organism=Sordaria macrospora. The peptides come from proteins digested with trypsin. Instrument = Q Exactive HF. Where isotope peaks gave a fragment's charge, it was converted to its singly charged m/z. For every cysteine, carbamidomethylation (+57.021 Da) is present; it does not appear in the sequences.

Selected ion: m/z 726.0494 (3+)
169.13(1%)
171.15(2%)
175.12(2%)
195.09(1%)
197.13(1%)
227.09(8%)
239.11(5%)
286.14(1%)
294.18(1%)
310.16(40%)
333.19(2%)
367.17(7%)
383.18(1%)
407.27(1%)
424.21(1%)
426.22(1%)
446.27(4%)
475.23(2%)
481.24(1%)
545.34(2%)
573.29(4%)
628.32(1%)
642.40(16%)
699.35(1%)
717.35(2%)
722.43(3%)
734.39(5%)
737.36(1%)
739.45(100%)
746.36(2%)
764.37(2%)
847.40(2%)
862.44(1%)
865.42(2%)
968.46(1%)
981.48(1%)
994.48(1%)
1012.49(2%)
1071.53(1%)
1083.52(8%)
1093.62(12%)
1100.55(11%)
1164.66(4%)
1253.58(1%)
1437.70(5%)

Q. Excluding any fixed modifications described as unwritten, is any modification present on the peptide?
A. Yes: biotinylation on K12.

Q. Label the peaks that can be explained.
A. 169.13 int. PV-CO, 175.12 y1, 197.13 int. PV, 239.11 b2, 294.18 int. PPV, 333.19 y3, 367.17 b3, 407.27 int. PPVI, 424.21 b9-H2O 2+, 426.22 int. AK(bio), 446.27 y4, 545.34 y5, 573.29 int. FAK(bio), 642.40 y6, 722.43 y7-NH3, 739.45 y7, 746.36 b8-H2O, 764.37 b8, 847.40 b9-H2O, 865.42 b9, 994.48 b10-H2O, 1012.49 b10, 1083.52 b11, 1093.62 y8, 1164.66 y9, 1437.70 b12

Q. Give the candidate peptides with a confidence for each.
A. THQPGGSVTFAK(bio)PPVIASR (confidence 0.90)

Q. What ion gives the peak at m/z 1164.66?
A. Ion y9 is the peak at m/z 1164.66: the last 9 residues (AKPPVIASR), charge 1+.